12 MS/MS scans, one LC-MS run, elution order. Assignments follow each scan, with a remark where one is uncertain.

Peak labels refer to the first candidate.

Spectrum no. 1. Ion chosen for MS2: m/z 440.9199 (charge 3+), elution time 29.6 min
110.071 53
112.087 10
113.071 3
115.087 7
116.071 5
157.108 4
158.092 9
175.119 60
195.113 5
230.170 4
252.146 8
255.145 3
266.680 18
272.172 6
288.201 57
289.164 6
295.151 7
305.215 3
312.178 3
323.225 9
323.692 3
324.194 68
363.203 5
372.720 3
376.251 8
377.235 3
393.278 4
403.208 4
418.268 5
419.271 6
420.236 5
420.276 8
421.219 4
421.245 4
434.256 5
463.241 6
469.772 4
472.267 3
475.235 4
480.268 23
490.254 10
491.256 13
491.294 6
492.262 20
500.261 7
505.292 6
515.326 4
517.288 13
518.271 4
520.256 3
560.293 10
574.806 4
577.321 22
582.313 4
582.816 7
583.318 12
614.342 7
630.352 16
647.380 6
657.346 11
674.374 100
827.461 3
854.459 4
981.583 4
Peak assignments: 175.119 y_1 +R, 312.178 y_2 +H, 480.268 y_4 +PA, 577.321 y_5 +P, 289.164 y_5++, 674.374 y_6 +P, 376.251 b_1 +(tmtpro)-A, 266.680 b_2++ +R, 647.380 b_3 +D, 324.194 b_3++, 372.720 b_4++ +P, 421.245 b_5++ +P, 469.772 b_6++ +P, 505.292 b_7++ +A, 157.108 y_1-H2O, 158.092 y_1-NH3, 295.151 y_2-NH3, 463.241 y_4-NH3, 560.293 y_5-NH3, 657.346 y_6-NH3, 515.326 b_2-NH3, 630.352 b_3-NH3, 195.113 int PP, 363.203 int PPPA, 403.208 int PPAH, 500.261 int PPPAH, 110.071 Imm-H, 112.087 Imm-R-NH3, 305.215 intact tag
Best candidate: (tmtpro)-ARDPPPAHR
Estimated probability: 99%
Formula: C51[13C]7H94N18[15N]2O15; Error: -0.3 ppm; Share of listed intensity explained: 64%; Bonds covered: 8 of 8; Observed mass: 1319.738 Da

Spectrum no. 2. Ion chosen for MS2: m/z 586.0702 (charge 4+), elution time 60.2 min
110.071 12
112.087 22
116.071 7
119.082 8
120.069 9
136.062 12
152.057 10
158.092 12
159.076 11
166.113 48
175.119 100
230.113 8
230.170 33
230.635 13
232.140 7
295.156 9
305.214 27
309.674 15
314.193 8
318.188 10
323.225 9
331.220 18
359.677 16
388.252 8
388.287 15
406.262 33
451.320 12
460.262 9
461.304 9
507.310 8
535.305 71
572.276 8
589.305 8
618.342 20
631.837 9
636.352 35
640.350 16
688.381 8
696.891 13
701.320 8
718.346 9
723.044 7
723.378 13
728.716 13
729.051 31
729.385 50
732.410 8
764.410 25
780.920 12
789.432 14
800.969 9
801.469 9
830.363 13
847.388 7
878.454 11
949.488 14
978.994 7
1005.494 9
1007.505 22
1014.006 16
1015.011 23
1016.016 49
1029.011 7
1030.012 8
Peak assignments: 175.119 y_1 +R, 331.220 y_2 +R, 166.113 y_2++, 460.262 y_3 +E, 230.635 y_3++, 589.305 y_4 +E, 295.156 y_4++, 718.346 y_5 +E, 359.677 y_5++, 847.388 y_6 +E, 640.350 y_7++ +K(tmtpro), 696.891 y_8++ +L, 732.410 y_9++ +A, 789.432 y_10++ +N, 406.262 b_1 +(tmtpro)-T, 535.305 b_2 +E, 636.352 b_3 +T, 764.410 b_4 +Q, 878.454 b_5 +N, 949.488 b_6 +A, 158.092 y_1-NH3, 314.193 y_2-NH3, 572.276 y_4-NH3, 701.320 y_5-NH3, 830.363 y_6-NH3, 631.837 y_7-NH3++, 688.381 y_8-NH3++, 780.920 y_10-NH3++, 618.342 b_3-H2O, 507.310 a_2, 230.113 int TQ, 112.087 Imm-R-NH3, 305.214 intact tag
Best candidate: (tmtpro)-TETQNALK(tmtpro)EEEERR
Estimated probability: 99%
Formula: C85[13C]14H167N25[15N]4O35; Error: -0.6 ppm; Share of listed intensity explained: 58%; Bonds covered: 13 of 13; Observed mass: 2340.252 Da

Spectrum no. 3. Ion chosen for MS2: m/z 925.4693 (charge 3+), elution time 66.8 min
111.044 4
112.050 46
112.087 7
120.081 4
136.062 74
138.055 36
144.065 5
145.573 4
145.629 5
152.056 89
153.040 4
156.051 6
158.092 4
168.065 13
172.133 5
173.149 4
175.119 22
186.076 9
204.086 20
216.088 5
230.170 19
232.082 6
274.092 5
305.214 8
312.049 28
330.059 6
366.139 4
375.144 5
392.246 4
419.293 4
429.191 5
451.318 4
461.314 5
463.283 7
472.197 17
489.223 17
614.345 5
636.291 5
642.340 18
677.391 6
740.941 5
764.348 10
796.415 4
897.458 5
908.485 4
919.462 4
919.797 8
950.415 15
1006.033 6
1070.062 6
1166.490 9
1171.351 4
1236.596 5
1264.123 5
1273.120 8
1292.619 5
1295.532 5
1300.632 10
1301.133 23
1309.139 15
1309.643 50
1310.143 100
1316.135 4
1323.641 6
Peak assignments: 175.119 y_1 +R, 489.223 y_4 +PGC(cam), 636.291 y_5 +F, 764.348 y_6 +Q, 950.415 y_8 +GE, 1166.490 y_10 +SE, 1295.532 y_11 +E, 461.314 b_1 +(tmtpro)-R, 677.391 b_3 +SE, 1006.033 b_12++, 1070.062 b_13++ +Q, 158.092 y_1-NH3, 375.144 y_3-NH3, 472.197 y_4-NH3, 919.462 precursor-H2O+++, 919.797 precursor-NH3+++, 112.087 Imm-R-NH3, 120.081 Imm-F, 305.214 intact tag
Best candidate: (tmtpro)-RSEQLK(tmtpro)EESEGEQFPGC(cam)R
Estimated probability: 99%
Formula: C104[13C]14H190N30[15N]4O40S; Error: -3.2 ppm; Share of listed intensity explained: 19%; Bonds covered: 9 of 17; Observed mass: 2773.386 Da

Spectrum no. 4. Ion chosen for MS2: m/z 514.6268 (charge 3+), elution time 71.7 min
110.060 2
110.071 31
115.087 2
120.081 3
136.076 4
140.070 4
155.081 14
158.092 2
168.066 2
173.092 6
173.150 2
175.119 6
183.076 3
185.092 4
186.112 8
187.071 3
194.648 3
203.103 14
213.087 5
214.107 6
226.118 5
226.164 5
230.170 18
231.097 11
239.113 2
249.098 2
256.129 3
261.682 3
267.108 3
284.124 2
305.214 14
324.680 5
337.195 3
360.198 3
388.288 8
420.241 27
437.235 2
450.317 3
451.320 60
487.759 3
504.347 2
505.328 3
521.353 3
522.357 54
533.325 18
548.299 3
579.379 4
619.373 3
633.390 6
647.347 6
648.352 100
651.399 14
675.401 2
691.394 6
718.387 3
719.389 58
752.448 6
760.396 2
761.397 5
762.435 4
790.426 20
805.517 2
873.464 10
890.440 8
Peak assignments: 451.320 y_1 +K(tmtpro), 226.164 y_1++, 522.357 y_2 +A, 261.682 y_2++, 651.399 y_3 +E, 752.448 y_4 +T, 420.241 b_1 +(tmtpro)-D, 533.325 b_2 +I, 648.352 b_3 +D, 719.389 b_4 +A, 790.426 b_5 +A, 504.347 y_2-H2O, 633.390 y_3-H2O, 873.464 b_6-H2O, 505.328 a_2, 691.394 a_4, 762.435 a_5, 155.081 int AT-H2O, 173.092 int AT, 187.071 int DA, 203.103 int TE-CO, 213.087 int TE-H2O, 231.097 int TE, 305.214 intact tag
Best candidate: (tmtpro)-DIDAATEAK(tmtpro)
Estimated probability: 99%
Formula: C54[13C]14H114N12[15N]4O23; Error: -0.5 ppm; Share of listed intensity explained: 71%; Bonds covered: 8 of 8; Observed mass: 1540.859 Da

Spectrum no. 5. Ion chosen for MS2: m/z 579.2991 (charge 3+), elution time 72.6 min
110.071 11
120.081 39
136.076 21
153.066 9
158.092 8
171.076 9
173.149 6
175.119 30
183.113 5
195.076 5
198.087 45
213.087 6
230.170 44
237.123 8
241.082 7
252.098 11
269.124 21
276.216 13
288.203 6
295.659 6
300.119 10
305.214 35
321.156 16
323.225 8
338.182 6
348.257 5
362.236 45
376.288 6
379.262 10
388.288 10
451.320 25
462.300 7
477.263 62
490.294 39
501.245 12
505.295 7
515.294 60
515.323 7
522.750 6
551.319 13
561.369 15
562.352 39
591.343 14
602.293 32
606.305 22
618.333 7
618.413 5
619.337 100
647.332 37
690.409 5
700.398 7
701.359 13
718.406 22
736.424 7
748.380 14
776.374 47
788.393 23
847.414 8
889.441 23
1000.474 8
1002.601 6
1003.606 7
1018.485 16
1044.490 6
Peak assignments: 175.119 y_1 +R, 338.182 y_2 +Y, 501.245 y_3 +Y, 602.293 y_4 +T, 701.359 y_5 +V, 788.393 y_6 +S, 889.441 y_7 +T, 1018.485 y_8 +E, 362.236 b_1 +(tmtpro)-G, 490.294 b_2 +Q, 619.337 b_3 +E, 718.406 b_4 +V, 158.092 y_1-NH3, 321.156 y_2-NH3, 1000.474 y_8-H2O, 700.398 b_4-H2O, 462.300 a_2, 591.343 a_3, 690.409 a_4, 136.076 Imm-Y, 305.214 intact tag
Best candidate: (tmtpro)-GQEVETSVTYYR
Estimated probability: 99%
Formula: C70[13C]7H119N17[15N]2O26; Error: +0.3 ppm; Share of listed intensity explained: 41%; Bonds covered: 11 of 11; Observed mass: 1734.875 Da

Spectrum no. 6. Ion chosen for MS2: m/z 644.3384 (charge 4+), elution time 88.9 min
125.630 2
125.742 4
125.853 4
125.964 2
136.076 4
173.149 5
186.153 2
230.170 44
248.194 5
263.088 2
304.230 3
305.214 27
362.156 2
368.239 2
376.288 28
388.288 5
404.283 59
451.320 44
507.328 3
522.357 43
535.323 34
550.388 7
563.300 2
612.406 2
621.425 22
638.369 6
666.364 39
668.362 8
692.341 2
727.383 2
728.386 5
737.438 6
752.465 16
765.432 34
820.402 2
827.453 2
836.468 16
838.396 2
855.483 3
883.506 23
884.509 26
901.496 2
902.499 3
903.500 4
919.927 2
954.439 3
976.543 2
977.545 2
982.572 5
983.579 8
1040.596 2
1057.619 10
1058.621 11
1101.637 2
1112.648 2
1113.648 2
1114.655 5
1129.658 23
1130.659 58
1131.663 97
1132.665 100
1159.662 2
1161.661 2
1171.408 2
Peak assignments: 451.320 y_1 +K(tmtpro), 550.388 y_2 +V, 563.300 b_2 +(tmtpro)-EE, 692.341 b_3 +E, 820.402 b_4 +Q, 838.396 b_11++, 919.927 b_12++ +Y, 954.439 b_13-H2O++, 136.076 Imm-Y, 305.214 intact tag
Best candidate: (tmtpro)-EEEQPADRWTEYSVVK(tmtpro)
Estimated probability: 90%
Formula: C102[13C]14H178N24[15N]4O37; Error: -0.5 ppm; Share of listed intensity explained: 11%; Bonds covered: 7 of 15; Observed mass: 2573.324 Da

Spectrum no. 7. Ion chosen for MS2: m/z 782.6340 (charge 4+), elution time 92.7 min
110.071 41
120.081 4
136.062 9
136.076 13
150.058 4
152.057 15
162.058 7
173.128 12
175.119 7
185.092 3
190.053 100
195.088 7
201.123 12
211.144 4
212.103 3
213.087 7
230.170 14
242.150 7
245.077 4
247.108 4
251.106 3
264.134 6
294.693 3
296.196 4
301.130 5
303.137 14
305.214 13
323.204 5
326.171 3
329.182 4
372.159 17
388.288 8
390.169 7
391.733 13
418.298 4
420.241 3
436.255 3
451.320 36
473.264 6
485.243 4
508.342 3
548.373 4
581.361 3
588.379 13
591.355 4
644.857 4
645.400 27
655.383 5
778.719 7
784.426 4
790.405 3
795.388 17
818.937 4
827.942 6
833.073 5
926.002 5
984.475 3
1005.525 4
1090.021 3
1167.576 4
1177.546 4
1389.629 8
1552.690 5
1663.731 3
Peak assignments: 451.320 y_1 +K(tmtpro), 588.379 y_2 +H, 294.693 y_2++, 645.400 y_3 +G, 323.204 y_3++, 391.733 y_4++ +H, 473.264 y_5++ +Y, 1167.576 y_17++, 778.719 y_17+++, 833.073 y_18+++ +Y, 190.053 b_1 +(ac)-M(ox), 303.137 b_2 +L, 390.169 b_3 +S, 326.171 b_3-CH4SO, 372.159 b_3-H2O, 485.243 b_4-H2O, 162.058 a_1, 173.128 int LS-CO, 185.092 int PD-CO, 195.088 int HG, 201.123 int LS, 213.087 int PD, 242.150 int LQ, 245.077 int DE, 301.130 int YH, 329.182 int SLQ, 110.071 Imm-H, 136.076 Imm-Y, 305.214 intact tag
Best candidate: (ac)-M(ox)LSLQYPDVYRDETAVQDYHGHK(tmtpro)
Estimated probability: 90%
Formula: C132[13C]7H208N34[15N]2O44S; Error: +0.9 ppm; Share of listed intensity explained: 68%; Bonds covered: 10 of 22; Observed mass: 3126.507 Da

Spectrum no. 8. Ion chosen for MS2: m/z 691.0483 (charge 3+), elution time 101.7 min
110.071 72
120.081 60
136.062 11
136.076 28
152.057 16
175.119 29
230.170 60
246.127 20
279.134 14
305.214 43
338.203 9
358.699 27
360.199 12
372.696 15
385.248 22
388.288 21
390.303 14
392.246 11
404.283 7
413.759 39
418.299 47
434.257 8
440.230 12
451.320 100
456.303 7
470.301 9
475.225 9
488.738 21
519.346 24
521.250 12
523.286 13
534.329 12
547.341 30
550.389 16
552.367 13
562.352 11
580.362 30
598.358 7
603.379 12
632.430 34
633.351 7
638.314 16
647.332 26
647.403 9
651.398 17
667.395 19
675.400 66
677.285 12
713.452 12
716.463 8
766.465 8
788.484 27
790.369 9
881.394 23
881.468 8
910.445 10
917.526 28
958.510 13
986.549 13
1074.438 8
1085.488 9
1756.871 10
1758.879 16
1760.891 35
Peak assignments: 175.119 y_1 +R, 521.250 y_4 +MNT, 910.445 y_7 +FLE, 120.081 Imm-F, 136.076 Imm-Y, 305.214 intact tag
Best candidate: (tmtpro)-K(tmtpro)NFYFLEMNTR
Estimated probability: 70%
Observed mass: 2070.123 Da
Likely co-fragmented peptide: (tmtpro)-SMDQDFGVVK(tmtpro)EEISDDNAR (4+, m/z 691.60): 360.199 y_3, 475.225 y_4, 523.286 b_2, 638.314 b_3, 677.285 y_6, 790.369 y_7, 881.394 b_5, 1085.488 b_7

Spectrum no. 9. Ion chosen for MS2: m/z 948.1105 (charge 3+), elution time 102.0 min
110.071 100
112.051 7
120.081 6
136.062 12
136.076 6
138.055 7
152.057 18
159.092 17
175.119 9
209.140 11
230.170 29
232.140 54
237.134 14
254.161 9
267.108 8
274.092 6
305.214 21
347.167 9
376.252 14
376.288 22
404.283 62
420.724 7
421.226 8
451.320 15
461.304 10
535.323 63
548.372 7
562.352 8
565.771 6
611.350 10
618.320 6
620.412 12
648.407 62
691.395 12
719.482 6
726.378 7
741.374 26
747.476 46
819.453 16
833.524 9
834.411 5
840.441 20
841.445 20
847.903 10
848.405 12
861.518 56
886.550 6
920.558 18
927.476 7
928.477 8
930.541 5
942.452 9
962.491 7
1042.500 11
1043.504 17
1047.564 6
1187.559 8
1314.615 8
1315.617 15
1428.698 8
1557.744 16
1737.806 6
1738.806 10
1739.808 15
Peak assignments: 451.320 y_1 +K(tmtpro), 611.350 y_2 +C(cam), 726.378 y_3 +D, 942.452 y_5 +SE, 461.304 b_2 +(tmtpro)-GV, 562.352 b_3 +T, 691.395 b_4 +E, 819.453 b_5 +Q, 1047.564 b_7 +LD, 120.081 Imm-F, 159.092 Imm-W, 305.214 intact tag
Best candidate: (tmtpro)-GVTEQLDGSTWDFC(cam)SEDC(cam)K(tmtpro)
Estimated probability: 90%
Formula: C108[13C]14H186N26[15N]4O43S2; Error: +0.5 ppm; Share of listed intensity explained: 13%; Bonds covered: 9 of 18; Observed mass: 2841.310 Da

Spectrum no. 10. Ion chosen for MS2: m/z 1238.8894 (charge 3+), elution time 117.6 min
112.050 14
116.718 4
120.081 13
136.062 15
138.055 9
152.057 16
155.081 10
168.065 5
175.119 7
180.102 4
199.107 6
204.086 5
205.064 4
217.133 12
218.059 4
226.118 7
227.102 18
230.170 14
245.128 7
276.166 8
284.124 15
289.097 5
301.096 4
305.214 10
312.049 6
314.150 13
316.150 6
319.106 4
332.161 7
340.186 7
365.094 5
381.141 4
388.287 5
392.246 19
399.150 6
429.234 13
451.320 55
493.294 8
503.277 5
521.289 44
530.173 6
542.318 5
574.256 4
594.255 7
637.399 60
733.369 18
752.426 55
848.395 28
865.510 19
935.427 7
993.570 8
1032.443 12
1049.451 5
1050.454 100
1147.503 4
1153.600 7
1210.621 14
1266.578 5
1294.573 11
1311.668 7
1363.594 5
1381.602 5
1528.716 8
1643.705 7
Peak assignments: 451.320 y_1 +K(tmtpro), 637.399 y_2 +W, 752.426 y_3 +D, 865.510 y_4 +I, 993.570 y_5 +Q, 1153.600 y_6 +C(cam), 1210.621 y_7 +G, 1311.668 y_8 +T, 1528.716 y_10 +GC(cam), 392.246 b_1 +(tmtpro)-S, 521.289 b_2 +E, 733.369 b_4 +PD, 848.395 b_5 +D, 935.427 b_6 +S, 1050.454 b_7 +D, 1147.503 b_8 +P, 1294.573 b_9 +F, 1381.602 b_10 +S, 1643.705 b_12 +FD, 503.277 b_2-H2O, 1032.443 b_7-H2O, 1363.594 b_10-H2O, 493.294 a_2, 1266.578 a_9, 155.081 int GP, 199.107 int EP-CO, 205.064 int M(ox)G, 217.133 int PF-CO, 218.059 int GC(cam), 227.102 int EP, 245.128 int PF, 284.124 int GPE, 289.097 int C(cam)Q, 301.096 int GC(cam)T-H2O, 314.150 int PFS-H2O, 319.106 int GC(cam)T, 332.161 int PFS, 340.186 int PEI, 365.094 int M(ox)GC(cam), 399.150 int DGPE, 530.173 int PDDSD, 594.255 int PFSFD, 120.081 Imm-F, 305.214 intact tag
Best candidate: (tmtpro)-SEPDDSDPFSFDGPEIM(ox)GC(cam)TGC(cam)QIDWK(tmtpro)
Estimated probability: 99%
Formula: C147[13C]14H238N34[15N]4O56S3; Error: +0.2 ppm; Share of listed intensity explained: 81%; Bonds covered: 19 of 26; Observed mass: 3713.646 Da

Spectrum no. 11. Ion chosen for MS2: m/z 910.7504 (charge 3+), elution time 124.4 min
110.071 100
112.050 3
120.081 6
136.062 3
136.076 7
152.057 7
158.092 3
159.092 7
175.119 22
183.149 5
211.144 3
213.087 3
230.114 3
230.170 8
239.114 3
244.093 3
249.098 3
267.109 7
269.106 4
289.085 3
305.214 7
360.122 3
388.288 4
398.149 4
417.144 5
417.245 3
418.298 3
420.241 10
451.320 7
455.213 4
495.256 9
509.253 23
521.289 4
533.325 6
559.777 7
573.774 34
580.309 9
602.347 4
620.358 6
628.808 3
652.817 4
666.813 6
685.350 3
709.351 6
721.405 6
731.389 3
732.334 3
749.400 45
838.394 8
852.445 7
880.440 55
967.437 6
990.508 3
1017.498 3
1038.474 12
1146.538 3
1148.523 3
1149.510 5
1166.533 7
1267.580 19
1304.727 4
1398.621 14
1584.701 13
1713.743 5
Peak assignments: 175.119 y_1 +R, 417.245 y_3 +LE, 580.309 y_4 +Y, 709.351 y_5 +E, 838.394 y_6 +E, 967.437 y_7 +E, 1038.474 y_8 +A, 1166.533 y_9 +Q, 1267.580 y_10 +T, 1398.621 y_11 +M, 1584.701 y_12 +W, 1713.743 y_13 +E, 420.241 b_1 +(tmtpro)-D, 533.325 b_2 +L, 620.358 b_3 +S, 749.400 b_4 +E, 880.440 b_5 +M, 1017.498 b_6 +H, 509.253 b_6++, 1146.538 b_7 +E, 573.774 b_7++, 666.813 b_8++ +W, 732.334 b_9++ +M, 158.092 y_1-NH3, 1148.523 y_9-H2O, 1149.510 y_9-NH3, 602.347 b_3-H2O, 731.389 b_4-H2O, 721.405 a_4, 852.445 a_5, 230.114 int TQ, 239.114 int HE-CO, 249.098 int HE-H2O, 267.109 int HE, 269.106 int MH, 398.149 int EMH, 110.071 Imm-H, 136.076 Imm-Y, 159.092 Imm-W, 305.214 intact tag
Best candidate: (tmtpro)-DLSEMHEWMTQAEEEYLER
Estimated probability: 99%
Formula: C111[13C]7H177N27[15N]2O41S2; Error: +0.7 ppm; Share of listed intensity explained: 82%; Bonds covered: 17 of 18; Observed mass: 2729.229 Da

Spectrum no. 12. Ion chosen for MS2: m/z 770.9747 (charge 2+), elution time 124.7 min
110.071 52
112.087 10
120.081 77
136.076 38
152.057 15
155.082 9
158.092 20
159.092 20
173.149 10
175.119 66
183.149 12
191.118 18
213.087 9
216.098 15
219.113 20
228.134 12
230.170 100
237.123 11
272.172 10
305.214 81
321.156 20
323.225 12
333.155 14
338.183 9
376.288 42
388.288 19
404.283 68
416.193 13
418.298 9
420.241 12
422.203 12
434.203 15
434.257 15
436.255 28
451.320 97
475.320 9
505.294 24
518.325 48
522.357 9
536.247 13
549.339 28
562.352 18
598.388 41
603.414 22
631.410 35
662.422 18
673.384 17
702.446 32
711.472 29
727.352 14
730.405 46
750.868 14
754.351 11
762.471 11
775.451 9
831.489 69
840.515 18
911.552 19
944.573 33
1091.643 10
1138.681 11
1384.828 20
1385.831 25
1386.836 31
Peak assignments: 451.320 y_1 +K(tmtpro), 436.255 b_1 +(tmtpro)-M, 549.339 b_2 +I, 662.422 b_3 +I, 562.352 y_2-H2O, 762.471 precursor-NH3++, 159.092 Imm-W, 305.214 intact tag
Best candidate: (tmtpro)-MIIWLEK(tmtpro)
Estimated probability: 85%
Formula: C61[13C]14H123N11[15N]4O16S; Error: +0.3 ppm; Share of listed intensity explained: 18%; Bonds covered: 4 of 6; Observed mass: 1539.935 Da
Likely co-fragmented peptide: (tmtpro)-VNLAELFK(tmtpro) (2+, m/z 771.48): 518.325 b_2, 598.388 y_2, 631.410 b_3, 702.446 b_4, 711.472 y_3, 831.489 b_5, 840.515 y_4, 911.552 y_5, 944.573 b_6, 1091.643 b_7, 1138.681 y_7

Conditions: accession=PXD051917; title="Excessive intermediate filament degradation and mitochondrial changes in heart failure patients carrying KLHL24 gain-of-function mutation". Sampled organism(s): Homo sapiens. The study asks how a gain-of-function mutation in the ubiquitin ligase adaptor KLHL24 causes heart failure. It compares patient-derived induced pluripotent stem cell cardiomyocytes carrying the mutation with gene-repaired isogenic controls by TMT proteomics, and patient left ventricle tissue with control tissue by label-free proteomics. Cardiomyocytes were lysed in SDS, reduced, alkylated, digested with trypsin, labelled with TMTpro, pooled and split into 20 high-pH fractions. FFPE heart tissue was digested label-free. Both were run on nanoLC C18 with Orbitrap Exploris 480 DDA. Protein digestion was performed with trypsin. The mass spectrometer used was Orbitrap Exploris 480, with HCD as the fragmentation method.